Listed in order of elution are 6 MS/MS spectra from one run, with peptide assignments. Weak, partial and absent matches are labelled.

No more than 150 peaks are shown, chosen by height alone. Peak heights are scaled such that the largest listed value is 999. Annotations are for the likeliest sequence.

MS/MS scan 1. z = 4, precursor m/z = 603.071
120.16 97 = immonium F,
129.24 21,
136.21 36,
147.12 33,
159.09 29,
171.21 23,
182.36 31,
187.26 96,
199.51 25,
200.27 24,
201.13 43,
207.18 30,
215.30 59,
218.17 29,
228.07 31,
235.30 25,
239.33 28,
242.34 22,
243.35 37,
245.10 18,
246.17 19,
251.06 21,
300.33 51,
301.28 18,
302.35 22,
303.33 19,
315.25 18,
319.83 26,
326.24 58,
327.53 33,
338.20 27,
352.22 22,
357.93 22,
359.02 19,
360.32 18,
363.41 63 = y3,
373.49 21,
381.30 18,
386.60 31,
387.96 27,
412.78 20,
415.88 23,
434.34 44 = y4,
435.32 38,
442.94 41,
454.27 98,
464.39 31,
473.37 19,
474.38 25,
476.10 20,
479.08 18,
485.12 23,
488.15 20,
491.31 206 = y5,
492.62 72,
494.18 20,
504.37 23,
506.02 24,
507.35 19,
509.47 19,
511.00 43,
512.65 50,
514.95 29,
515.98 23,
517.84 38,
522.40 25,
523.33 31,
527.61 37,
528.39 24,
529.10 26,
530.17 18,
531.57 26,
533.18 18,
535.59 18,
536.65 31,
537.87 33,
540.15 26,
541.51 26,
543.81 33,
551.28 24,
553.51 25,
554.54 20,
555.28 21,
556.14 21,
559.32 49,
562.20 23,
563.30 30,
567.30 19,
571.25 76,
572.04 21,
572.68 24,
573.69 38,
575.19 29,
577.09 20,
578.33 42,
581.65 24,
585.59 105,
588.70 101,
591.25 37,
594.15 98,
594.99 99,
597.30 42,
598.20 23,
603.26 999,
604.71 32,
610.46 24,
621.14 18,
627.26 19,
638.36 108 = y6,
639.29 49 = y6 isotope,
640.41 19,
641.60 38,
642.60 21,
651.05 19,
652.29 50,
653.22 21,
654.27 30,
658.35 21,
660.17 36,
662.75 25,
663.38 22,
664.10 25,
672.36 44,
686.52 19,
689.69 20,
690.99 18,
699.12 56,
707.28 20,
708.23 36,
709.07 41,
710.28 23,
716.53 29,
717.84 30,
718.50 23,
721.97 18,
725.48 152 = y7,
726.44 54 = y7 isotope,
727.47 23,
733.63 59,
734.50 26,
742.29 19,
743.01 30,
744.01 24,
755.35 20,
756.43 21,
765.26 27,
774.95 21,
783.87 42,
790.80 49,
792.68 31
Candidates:
- LEPHKPQQIPIDSTVSFGASTR selected as M+1 - fairly confident, 85%
Precursor neutral mass: 2408.255 Da (M+1 peak)

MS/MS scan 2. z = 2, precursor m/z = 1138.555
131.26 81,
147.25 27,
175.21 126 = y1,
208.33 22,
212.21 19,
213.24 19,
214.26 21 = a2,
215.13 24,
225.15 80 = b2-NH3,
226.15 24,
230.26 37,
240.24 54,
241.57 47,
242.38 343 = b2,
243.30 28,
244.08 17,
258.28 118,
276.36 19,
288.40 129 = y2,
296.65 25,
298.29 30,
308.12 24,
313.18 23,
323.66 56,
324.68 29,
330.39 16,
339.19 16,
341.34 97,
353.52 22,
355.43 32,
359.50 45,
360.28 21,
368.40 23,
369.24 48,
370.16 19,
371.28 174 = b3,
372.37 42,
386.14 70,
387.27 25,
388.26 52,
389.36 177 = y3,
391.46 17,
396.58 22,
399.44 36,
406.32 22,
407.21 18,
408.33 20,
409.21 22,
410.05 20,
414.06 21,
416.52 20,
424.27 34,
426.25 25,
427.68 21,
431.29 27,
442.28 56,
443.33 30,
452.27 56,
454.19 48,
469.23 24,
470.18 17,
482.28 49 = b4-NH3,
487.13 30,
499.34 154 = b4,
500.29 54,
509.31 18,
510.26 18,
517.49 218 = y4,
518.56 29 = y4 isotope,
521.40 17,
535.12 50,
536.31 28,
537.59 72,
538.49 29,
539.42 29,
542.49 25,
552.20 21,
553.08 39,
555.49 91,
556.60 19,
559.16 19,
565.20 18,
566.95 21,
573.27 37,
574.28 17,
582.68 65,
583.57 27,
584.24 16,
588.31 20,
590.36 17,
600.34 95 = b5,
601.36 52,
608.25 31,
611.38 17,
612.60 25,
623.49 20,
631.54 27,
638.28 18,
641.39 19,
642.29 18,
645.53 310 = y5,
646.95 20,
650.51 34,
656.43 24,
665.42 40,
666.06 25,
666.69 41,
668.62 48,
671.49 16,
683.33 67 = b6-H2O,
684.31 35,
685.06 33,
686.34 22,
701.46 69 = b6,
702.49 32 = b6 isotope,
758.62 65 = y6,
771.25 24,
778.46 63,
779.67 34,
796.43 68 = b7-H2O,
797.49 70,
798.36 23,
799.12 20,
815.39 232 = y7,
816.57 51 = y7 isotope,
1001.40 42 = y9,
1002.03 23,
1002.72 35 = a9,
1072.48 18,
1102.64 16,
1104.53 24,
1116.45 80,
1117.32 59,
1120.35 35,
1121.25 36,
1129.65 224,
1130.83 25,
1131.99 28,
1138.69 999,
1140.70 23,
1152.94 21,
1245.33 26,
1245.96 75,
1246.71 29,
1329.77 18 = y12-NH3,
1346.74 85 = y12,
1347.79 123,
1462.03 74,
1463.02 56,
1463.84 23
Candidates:
- LQEQTTLDTEDGEGLQQTLR selected as M+1 - fairly confident, 90%
Precursor neutral mass: 2275.095 Da (M+1 peak)

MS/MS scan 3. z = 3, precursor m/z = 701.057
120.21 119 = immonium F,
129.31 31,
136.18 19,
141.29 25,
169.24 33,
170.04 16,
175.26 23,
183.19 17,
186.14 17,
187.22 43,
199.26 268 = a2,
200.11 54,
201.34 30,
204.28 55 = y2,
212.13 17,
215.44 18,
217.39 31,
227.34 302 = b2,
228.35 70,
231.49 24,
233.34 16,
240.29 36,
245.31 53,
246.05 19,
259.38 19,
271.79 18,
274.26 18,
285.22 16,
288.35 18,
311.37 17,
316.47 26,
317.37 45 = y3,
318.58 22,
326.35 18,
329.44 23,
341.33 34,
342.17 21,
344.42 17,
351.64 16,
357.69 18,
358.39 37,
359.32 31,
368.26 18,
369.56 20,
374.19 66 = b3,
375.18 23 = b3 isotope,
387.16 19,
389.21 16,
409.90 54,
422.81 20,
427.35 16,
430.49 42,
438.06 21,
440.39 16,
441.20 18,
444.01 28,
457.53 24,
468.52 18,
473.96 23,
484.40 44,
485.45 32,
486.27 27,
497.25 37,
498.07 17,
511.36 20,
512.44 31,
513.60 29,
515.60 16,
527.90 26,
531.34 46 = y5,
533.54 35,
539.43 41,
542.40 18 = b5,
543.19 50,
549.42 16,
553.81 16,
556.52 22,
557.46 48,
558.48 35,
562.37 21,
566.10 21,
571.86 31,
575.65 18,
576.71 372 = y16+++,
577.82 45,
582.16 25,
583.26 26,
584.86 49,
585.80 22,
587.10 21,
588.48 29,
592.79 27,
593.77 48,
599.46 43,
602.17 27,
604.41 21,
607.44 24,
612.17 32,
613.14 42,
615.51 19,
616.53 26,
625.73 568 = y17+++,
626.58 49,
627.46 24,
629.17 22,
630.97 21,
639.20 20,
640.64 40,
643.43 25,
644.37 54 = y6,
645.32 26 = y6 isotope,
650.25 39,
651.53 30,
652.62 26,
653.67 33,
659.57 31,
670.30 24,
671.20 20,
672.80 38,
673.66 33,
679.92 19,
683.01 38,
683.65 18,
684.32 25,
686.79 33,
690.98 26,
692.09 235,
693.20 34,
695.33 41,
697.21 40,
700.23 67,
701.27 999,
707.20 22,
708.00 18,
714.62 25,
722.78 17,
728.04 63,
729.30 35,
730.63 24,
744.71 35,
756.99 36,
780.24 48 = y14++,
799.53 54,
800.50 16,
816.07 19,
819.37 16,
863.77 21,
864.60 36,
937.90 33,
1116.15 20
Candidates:
- IIFPAAEDKDQ[Deamidated]DLITIIGK - tentative, 55%
- IIFPAAEDKDQDLITIIGK selected as M+1 - doubtful, 35%
Precursor neutral mass: 2100.149 Da

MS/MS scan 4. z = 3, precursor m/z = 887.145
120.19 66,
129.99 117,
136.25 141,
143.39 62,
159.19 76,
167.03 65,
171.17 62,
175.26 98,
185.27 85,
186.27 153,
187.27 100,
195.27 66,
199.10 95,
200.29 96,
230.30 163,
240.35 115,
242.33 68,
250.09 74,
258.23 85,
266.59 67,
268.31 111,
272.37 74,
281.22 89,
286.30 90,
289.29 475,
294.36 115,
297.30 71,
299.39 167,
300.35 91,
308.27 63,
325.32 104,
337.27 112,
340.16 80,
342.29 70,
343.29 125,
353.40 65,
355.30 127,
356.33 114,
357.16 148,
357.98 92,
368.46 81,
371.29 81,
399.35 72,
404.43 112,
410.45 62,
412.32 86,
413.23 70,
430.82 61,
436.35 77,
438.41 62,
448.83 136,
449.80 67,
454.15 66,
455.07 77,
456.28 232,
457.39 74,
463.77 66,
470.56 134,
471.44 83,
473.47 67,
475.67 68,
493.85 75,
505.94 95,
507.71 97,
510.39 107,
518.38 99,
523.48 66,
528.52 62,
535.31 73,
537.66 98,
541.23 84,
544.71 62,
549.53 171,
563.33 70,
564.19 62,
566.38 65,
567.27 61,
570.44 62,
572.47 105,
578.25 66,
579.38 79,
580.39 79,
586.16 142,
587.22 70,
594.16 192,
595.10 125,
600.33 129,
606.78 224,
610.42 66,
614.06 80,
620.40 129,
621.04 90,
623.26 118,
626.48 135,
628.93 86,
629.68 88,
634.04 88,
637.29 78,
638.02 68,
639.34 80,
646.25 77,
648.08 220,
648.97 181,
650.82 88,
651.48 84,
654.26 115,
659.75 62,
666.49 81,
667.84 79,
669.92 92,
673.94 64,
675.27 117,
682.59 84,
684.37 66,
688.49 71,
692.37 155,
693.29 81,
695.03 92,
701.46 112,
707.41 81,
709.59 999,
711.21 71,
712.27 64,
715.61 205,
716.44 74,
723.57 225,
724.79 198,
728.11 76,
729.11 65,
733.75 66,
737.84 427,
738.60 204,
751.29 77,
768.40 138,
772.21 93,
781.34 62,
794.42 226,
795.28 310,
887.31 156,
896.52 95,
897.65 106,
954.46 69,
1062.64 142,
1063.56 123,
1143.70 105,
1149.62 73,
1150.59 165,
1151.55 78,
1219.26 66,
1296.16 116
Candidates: no reliable match
Precursor neutral mass: 2658.413 Da

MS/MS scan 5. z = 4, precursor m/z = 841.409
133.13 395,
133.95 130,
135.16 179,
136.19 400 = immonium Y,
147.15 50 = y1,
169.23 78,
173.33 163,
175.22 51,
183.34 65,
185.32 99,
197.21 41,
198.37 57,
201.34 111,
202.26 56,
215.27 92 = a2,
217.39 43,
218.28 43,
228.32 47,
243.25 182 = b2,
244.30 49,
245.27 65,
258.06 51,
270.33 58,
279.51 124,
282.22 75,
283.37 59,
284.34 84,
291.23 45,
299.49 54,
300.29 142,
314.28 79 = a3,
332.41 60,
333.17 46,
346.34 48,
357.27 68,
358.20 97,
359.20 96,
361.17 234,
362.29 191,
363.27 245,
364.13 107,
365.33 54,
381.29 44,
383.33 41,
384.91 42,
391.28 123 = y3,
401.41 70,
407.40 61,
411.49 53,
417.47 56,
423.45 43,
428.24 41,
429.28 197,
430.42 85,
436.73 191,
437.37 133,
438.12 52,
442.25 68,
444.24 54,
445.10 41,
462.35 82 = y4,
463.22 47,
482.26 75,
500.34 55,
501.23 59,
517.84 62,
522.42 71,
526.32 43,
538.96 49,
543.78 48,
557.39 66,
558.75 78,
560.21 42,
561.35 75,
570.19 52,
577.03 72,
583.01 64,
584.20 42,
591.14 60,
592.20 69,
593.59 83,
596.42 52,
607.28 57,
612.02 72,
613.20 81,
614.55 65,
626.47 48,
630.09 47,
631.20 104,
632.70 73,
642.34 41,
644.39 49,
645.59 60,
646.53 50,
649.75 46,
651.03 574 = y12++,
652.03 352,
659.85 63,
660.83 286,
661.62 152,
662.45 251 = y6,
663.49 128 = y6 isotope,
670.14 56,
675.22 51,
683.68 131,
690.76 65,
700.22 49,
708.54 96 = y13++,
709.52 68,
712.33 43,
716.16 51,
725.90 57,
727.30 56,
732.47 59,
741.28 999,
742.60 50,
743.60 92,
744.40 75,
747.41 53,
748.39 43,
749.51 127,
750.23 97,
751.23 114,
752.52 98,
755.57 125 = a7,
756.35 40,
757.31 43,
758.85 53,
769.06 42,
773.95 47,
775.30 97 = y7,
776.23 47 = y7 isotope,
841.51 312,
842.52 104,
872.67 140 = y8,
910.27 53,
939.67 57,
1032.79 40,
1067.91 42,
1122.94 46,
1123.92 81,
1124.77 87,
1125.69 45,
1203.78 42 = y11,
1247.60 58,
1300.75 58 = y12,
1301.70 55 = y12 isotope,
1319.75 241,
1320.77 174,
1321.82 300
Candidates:
- IEVEQALAHPYLEQYYDPSDEPIAEAPFK - fairly confident, 90%
Precursor neutral mass: 3361.607 Da

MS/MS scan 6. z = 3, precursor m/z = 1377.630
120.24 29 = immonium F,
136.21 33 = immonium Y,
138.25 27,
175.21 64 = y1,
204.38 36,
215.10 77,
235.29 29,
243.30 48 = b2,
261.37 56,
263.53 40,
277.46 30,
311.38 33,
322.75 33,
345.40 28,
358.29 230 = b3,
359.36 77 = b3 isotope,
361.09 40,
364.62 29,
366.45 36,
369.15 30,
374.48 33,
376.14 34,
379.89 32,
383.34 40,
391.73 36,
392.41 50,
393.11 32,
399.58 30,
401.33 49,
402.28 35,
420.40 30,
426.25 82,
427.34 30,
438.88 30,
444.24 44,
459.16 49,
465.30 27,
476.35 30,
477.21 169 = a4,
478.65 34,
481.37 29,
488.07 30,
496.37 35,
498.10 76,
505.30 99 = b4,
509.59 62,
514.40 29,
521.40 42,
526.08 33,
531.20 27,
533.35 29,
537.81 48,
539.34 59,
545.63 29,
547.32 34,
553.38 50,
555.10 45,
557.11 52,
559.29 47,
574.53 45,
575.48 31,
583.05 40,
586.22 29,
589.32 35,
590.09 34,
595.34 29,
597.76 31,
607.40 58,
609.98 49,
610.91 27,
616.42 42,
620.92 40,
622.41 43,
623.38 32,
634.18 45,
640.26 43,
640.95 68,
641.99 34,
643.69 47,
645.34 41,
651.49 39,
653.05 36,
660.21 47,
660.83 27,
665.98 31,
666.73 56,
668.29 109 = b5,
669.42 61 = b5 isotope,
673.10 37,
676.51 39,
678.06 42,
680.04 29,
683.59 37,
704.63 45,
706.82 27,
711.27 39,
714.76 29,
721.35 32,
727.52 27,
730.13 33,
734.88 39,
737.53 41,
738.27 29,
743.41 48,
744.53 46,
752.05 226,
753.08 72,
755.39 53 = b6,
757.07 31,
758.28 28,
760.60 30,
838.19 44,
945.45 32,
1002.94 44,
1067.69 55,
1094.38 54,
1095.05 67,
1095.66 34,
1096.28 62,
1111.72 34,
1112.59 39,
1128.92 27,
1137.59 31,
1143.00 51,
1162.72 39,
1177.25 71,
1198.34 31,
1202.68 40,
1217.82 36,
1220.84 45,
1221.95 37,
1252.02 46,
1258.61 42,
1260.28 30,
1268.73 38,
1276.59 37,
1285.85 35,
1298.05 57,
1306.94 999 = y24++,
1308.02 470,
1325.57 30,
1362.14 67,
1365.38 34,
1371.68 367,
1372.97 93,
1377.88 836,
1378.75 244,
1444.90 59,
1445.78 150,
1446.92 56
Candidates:
- LEDFYSASSELFEPYYGEGGVDGDGDITRPENIN[Deamidated]AFR - tentative, 55%
- LEDFYSASSELFEPYYGEGGVDGDGDITRPEN[Deamidated]INAFR - doubtful, 20%
Precursor neutral mass: 4129.868 Da

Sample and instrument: Material from Mus musculus was analysed. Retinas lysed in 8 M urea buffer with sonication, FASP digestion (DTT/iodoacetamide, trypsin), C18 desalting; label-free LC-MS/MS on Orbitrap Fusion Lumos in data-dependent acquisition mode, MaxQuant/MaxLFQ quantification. Sample details: material: retina; genotype: RhoP23H/WT heterozygous; health: retinitis pigmentosa model (autosomal dominant). Protease for the digest: trypsin. Measured on Orbitrap Fusion Lumos (HCD). The fragment scans are low resolution (about ±0.5 m/z).